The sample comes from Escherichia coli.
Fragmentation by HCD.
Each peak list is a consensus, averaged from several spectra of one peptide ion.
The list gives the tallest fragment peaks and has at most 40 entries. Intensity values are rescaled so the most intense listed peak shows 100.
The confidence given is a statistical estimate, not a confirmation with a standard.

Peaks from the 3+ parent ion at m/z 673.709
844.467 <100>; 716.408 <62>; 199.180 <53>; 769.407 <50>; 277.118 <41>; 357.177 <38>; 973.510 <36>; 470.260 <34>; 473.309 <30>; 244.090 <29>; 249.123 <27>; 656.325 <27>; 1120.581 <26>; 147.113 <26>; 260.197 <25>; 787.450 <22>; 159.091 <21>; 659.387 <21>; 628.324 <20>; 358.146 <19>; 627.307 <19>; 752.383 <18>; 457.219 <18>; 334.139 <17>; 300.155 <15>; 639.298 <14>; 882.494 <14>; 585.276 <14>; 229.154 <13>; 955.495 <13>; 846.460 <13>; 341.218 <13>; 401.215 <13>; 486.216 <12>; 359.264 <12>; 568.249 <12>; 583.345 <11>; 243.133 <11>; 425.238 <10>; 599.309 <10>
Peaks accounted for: y3+ 401.22 | b5+ 486.22 | b6+ 599.31 | b8+ 769.41
Top candidate: DAAIDIIGQGLIPLDLPER
How sure: 60%
Close rivals: none